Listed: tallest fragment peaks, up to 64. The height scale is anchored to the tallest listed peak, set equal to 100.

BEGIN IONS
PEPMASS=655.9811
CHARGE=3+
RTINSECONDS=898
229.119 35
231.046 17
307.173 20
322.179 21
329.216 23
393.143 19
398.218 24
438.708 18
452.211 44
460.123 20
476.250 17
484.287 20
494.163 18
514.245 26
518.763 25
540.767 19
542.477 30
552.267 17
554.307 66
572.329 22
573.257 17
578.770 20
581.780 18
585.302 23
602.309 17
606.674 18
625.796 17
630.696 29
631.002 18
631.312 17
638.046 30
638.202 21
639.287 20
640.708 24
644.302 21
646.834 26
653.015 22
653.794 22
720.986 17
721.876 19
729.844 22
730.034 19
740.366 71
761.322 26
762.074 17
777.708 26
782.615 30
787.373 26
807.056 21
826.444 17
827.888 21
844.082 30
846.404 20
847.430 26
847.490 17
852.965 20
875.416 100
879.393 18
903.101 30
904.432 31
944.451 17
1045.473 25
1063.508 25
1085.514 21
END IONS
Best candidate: FQDKLGDASTYADGVHNK (probable)
Formula: C85H128N24O30
Calculated monoisotopic mass: 1964.9228 Da
Mass error: -0.7 ppm
Matched intensity: 28%
Protein: Apolipoprotein A-IV (Apoa4, P06728)
Taxon: Mus musculus
Neutral mass: 1964.921 Da
Annotation:
b8 875.416
y7 740.366
y5 554.307
y8²⁺ 452.211
b7-NH3 787.373
a8 847.430
b10 1063.508
y3 398.218
y12²⁺ 639.287
y11²⁺ 581.780
b9-H2O 944.451
y11-NH3²⁺ 573.257

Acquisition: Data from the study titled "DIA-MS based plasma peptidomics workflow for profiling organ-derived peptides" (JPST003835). The biological source of the sample is Mus musculus. Conditions of this sample: material: kidney; extract: endogenous peptide extract. These peptides were analyzed without prior protease digestion. The instrument in this experiment was timsTOF HT.